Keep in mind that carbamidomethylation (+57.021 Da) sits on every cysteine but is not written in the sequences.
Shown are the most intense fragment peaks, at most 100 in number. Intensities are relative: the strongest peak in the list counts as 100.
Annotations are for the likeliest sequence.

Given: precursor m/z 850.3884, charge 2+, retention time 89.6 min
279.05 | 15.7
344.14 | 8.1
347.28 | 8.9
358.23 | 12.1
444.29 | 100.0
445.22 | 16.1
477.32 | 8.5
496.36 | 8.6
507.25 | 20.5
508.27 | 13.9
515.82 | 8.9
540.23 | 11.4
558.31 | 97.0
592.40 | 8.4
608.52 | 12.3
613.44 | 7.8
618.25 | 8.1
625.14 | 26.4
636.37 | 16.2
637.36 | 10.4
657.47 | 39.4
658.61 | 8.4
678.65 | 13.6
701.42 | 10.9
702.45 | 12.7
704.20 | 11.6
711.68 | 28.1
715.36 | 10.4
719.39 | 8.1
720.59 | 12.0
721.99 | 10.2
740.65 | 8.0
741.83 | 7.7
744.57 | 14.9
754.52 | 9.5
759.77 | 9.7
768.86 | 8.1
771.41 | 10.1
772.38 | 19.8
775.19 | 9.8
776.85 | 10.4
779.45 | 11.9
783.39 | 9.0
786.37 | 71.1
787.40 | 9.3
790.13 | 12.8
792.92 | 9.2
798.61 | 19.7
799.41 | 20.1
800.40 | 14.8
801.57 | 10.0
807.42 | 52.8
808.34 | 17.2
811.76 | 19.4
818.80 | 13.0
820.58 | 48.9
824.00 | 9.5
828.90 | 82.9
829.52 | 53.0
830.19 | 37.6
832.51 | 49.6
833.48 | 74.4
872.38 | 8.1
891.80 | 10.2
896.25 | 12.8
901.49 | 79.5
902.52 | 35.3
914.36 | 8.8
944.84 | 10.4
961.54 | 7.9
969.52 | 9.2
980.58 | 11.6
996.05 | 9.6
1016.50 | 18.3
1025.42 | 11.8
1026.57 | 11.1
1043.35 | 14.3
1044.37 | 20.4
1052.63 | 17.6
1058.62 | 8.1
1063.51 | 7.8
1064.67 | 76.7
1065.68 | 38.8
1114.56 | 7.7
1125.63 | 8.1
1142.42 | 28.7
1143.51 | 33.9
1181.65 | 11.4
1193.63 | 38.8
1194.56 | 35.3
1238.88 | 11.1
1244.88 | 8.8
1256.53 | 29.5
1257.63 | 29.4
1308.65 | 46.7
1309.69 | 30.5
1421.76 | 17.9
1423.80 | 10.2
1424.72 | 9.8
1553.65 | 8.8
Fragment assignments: y3+ +SLK (347.28), y4+ +P (444.29), y5+ +N (558.31), y6+ +V (657.47), y7+ +E (786.37), y8+ +D (901.49), y9+ +Y (1064.67), y10+ +E (1193.63), y11+ +D (1308.65), y12+ +L (1421.76), y13++ +D (768.86), b2+ +YD (279.05), b4+ +LD (507.25), b5+ +E (636.37), b6+ +Y (799.41), b7+ +D (914.36), b8+ +E (1043.35), b9+ +V (1142.42), b10+ +N (1256.53), b13+ +PSL (1553.65), b5-H2O+ (618.25), b8-H2O+ (1025.42), a6+ (771.41), a9+ (1114.56), y4+ isotope (445.22), y6+ isotope (658.61), y7+ isotope (787.40), y8+ isotope (902.52), y9+ isotope (1065.68), y10+ isotope (1194.56), b10+ isotope (1257.63), y11+ isotope (1309.69)
Putative peptide: YDLDEYDEVNPSLK
P(correct): 99%
Mods: none; Calculated mass: 1698.7625 Da; Precursor error: -0.1 ppm; Explained intensity: 46%; Bond coverage: 12 of 13; Organism: Bacillus subtilis; Order not shown by the fragments: S12-L13

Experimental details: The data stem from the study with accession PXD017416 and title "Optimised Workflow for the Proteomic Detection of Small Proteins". Taxon: Bacillus subtilis subsp. subtilis str. 168. Sample conditions: strain: 168 trp+; material: cells; extract: Lys-C digest; method: LTQ Orbitrap Elite, CID. Peptide fragmentation: CID. Low-resolution MS/MS; allow 0.5 m/z on fragment masses.